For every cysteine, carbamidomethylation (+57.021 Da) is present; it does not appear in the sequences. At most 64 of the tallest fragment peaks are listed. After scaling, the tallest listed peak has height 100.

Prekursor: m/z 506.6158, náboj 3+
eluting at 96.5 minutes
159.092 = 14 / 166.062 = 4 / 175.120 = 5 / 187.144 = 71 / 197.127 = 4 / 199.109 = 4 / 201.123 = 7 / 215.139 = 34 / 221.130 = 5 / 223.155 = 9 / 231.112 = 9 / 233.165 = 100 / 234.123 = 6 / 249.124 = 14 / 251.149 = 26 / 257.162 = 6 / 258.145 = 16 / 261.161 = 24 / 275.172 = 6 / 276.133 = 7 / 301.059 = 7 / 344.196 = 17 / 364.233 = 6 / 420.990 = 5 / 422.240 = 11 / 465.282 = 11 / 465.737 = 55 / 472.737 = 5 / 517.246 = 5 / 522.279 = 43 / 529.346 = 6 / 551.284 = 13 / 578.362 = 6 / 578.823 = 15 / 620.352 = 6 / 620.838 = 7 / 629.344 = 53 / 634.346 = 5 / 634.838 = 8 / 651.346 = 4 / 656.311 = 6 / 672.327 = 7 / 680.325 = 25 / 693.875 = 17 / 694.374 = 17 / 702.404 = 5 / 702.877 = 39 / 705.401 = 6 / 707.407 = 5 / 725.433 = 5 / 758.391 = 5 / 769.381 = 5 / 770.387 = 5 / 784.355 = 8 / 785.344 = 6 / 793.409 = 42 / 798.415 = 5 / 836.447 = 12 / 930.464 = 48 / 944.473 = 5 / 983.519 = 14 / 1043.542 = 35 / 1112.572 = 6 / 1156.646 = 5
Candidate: LFTILHLEEFQK
Confidence: near certain
Formula: C73H112N16O19
Calculated monoisotopic mass: 1516.8290 Da
Share of listed intensity explained: 80%
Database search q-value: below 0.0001
Order taken from the database: Q11-K12
Annotation: a2 (233.165) | int(TI-CO) (187.144) | y7^2 (465.737) | y10^2 (629.344) | y7 (930.464) | y8^2 (522.279) | y6 (793.409) | y11^2 (702.877) | y8 (1043.542) | int(TI) (215.139) | int(LH) (251.149) | y5 (680.325) | b2 (261.161) | y11-NH3^2 (694.374) | b3-H2O (344.196) | y11-H2O^2 (693.875) | y2-NH3 (258.145) | y9^2 (578.823) | int(FT) (249.124) | y4 (551.284) | y3 (422.240) | int(TILH) (465.282) | int(LH-CO) (223.155) | int(FT-H2O) (231.112) | y10-NH3^2 (620.838) | int(FQ) (276.133) | int(ILH) (364.233) | y2 (275.172) | y2-H2O (257.162) | b6 (725.433) | int(FT-CO) (221.130) | y9 (1156.646) | int(TI-H2O) (197.127)

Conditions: The biological material was derived from Cricetulus griseus. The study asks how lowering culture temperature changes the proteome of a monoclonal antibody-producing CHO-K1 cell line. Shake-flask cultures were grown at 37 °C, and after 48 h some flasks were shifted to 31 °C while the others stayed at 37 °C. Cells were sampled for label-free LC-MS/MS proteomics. Recorded for this sample: strain: CHO-K1 (monoclonal antibody producing); material: cells; medium: SFM-II; treatment: temperature shift to 31 °C. Proteins were proteolysed with trypsin. Instrument: Orbitrap Eclipse; fragmentation: HCD.